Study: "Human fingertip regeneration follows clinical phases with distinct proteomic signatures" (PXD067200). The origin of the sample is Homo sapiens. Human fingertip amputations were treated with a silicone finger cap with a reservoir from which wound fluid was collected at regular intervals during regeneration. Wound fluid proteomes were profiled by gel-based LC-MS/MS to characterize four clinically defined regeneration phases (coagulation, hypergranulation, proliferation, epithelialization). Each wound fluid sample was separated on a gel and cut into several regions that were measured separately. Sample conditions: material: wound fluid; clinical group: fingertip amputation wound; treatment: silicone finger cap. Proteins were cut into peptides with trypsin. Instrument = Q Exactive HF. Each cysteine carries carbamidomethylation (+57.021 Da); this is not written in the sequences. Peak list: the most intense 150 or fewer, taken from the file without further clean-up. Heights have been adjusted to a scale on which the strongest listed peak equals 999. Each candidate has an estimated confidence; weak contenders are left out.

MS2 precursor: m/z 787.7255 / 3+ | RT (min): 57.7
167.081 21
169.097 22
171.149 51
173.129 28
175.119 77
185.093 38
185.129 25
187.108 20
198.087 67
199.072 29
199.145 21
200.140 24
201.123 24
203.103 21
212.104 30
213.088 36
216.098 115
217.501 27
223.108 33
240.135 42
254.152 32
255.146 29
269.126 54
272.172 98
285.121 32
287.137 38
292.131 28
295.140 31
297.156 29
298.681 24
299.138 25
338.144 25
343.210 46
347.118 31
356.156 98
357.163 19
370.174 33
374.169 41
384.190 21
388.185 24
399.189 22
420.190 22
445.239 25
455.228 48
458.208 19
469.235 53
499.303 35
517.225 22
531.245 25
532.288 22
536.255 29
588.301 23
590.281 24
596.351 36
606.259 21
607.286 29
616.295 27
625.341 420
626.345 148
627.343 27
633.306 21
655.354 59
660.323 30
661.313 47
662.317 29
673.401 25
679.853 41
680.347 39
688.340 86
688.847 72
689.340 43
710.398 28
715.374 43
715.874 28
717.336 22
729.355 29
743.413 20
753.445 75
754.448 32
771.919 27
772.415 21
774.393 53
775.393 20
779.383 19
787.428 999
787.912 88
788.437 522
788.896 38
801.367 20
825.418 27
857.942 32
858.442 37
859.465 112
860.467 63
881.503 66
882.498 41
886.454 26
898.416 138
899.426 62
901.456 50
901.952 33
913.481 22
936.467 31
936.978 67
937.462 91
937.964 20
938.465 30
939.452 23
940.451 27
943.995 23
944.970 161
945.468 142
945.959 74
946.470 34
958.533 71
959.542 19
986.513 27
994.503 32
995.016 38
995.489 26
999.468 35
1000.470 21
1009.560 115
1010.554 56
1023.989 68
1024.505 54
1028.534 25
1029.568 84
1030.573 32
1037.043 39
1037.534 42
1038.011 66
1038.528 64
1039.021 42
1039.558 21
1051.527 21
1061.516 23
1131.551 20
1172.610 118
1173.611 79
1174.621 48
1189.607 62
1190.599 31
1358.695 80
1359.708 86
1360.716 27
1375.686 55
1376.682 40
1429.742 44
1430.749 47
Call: no reliable match
Observed mass: 2360.155 Da